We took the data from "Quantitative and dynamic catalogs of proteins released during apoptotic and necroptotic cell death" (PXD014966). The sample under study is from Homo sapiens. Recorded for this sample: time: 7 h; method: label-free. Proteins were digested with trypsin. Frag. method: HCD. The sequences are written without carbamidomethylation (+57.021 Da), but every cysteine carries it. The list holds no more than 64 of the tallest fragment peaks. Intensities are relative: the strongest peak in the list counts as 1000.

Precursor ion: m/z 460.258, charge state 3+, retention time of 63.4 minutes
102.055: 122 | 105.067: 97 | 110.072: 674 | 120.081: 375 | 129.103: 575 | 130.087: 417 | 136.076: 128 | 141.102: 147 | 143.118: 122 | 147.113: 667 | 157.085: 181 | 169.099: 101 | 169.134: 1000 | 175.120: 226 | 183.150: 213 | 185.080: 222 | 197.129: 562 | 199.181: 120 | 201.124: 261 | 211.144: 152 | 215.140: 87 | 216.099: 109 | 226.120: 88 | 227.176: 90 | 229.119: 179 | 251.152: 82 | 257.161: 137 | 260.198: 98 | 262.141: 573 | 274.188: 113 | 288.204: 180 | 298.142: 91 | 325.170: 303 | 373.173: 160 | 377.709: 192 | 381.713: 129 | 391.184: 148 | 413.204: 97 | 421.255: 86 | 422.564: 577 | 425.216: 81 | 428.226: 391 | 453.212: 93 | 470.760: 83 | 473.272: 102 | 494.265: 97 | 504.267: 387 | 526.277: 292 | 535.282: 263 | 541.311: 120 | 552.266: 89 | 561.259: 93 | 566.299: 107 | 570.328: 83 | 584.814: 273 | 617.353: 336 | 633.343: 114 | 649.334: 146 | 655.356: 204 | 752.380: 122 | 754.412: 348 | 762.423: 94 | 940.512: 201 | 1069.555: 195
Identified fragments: y1 +K = 147.113; y2 +D = 262.141; y3 +E = 391.184; y4 +L = 504.267; y5 +I = 617.353; y6 +H = 754.412; y6 2+ = 377.709; y8 +SV = 940.512; y8 2+ = 470.760; y9 +E = 1069.555; y9 2+ = 535.282; y10 2+ +V = 584.814; y11 2+ +P = 633.343; y11 3+ = 422.564; b2 +LP = 211.144; b7 = 762.423; b7 2+ = 381.713; y1-H2O = 129.103; y1-NH3 = 130.087; y3-H2O = 373.173; a2 = 183.150; int PV-CO = 169.134; int PV = 197.129; int IL-CO = 199.181; int VE-CO = 201.124; int IL = 227.176; int VE = 229.119; int HI = 251.152; int PVES = 413.204; int ESVH = 453.212; int PVESVH = 649.334; Imm-E = 102.055; Imm-H = 110.072
Putative peptide: LPVESVHILEDK
Conf.: very high, 99%
Also possible: none close
PTMs: none; Calculated mass: 1377.7504 Da; Explained intensity: 67%; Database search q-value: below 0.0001; Protein match: Mitotic checkpoint serine/threonine-protein kinase BUB1 (BUB1, O43683); Precursor neutral mass: 1377.752 Da; Order not shown by the fragments: S5-V6